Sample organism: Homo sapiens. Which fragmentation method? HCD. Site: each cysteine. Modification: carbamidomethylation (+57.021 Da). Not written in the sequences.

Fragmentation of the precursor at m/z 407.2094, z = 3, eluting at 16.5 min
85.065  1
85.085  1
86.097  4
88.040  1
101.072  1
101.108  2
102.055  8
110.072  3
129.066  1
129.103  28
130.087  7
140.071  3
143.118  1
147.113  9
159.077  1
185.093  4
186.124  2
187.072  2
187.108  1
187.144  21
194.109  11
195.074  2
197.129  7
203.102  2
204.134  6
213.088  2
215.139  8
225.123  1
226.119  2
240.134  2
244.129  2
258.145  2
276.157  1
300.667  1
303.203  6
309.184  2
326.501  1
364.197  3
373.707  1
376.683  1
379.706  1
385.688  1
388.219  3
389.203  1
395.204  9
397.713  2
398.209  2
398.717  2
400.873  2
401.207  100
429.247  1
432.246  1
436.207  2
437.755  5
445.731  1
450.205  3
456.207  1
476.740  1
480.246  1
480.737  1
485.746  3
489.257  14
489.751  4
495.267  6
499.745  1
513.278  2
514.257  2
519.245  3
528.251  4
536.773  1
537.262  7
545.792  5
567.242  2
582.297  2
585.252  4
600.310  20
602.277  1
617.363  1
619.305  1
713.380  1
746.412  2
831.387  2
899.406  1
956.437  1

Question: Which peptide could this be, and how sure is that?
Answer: ETDKEKGEVGK
Estimated confidence: 0.90

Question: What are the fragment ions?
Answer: 147.113 [y1]; 204.134 [y2]; 303.203 [y3]; 432.246 [y4]; 617.363 [y6]; 309.184 [y6 2+]; 746.412 [y7]; 373.707 [y7 2+]; 437.755 [y8 2+]; 495.267 [y9 2+]; 545.792 [y10 2+]; 364.197 [y10 3+]; 537.262 [b10 2+]; 129.103 [y1-H2O]; 130.087 [y1-NH3]; 186.124 [y2-H2O]; 187.108 [y2-NH3]; 213.088 [b2-H2O]; 456.207 [b4-H2O]; 585.252 [b5-H2O]; 385.688 [b7-H2O 2+]; 899.406 [b8-H2O]; 450.205 [b8-H2O 2+]; 499.745 [b9-H2O 2+]; 528.251 [b10-H2O 2+]; 102.055 [a1]; 203.102 [a2]; 401.207 [precursor-H2O 3+]; 159.077 [int(GE-CO)]; 187.072 [int(GE)]; 240.134 [int(KE-H2O)]; 244.129 [int(DK)]; 258.145 [int(KE)]; 88.040 [imm(D)]; 101.108 [imm(K)]